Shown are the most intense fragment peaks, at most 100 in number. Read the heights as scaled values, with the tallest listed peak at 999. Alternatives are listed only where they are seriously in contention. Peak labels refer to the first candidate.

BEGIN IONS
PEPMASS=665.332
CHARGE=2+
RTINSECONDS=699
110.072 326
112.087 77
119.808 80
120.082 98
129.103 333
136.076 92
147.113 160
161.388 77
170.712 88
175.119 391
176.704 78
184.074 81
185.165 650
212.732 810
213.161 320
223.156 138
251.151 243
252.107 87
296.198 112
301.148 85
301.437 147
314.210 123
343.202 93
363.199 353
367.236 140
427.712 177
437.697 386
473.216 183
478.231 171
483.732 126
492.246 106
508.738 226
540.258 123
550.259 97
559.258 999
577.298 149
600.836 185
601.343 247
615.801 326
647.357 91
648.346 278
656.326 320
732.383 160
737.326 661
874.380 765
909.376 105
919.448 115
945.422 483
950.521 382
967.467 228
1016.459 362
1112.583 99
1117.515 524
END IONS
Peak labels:
- y1 +R, 175.119
- y3 +TS, 363.199
- y4 +D, 478.231
- y5 +V, 577.298
- y6 +C[Carbamidomethyl], 737.326
- y7 +H, 874.380
- y7²⁺, 437.697
- y8 +A, 945.422
- y8²⁺, 473.216
- y9 +A, 1016.459
- y9²⁺, 508.738
- y10 +T, 1117.515
- y10²⁺, 559.258
- y11²⁺ +L, 615.801
- b2 +VL, 213.161
- b3 +T, 314.210
- b9, 967.467
- y10-H2O²⁺, 550.259
- b3-H2O, 296.198
- b4-H2O, 367.236
- a2, 185.165
- parent-H2O²⁺, 656.326
- imm H, 110.072
- imm R-NH3, 112.087
Peptide call: VLTAAHC[Carbamidomethyl]VDTSR (near certain)
PTMs: carbamidomethylation on C7 | Calculated mass: 1328.6507 Da | Protein: pancreatic elastase (cela1.6, Q6AZC0) | Specificity: one end was not made by the enzyme | Residues the ladder does not order: T10-S11

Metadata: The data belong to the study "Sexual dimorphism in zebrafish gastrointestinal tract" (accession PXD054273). The sample material stems from Danio rerio. Conditions of this sample: material: gastrointestinal tract. Proteins were cut into peptides with trypsin. MS/MS on Q Exactive HF, fragmentation by HCD.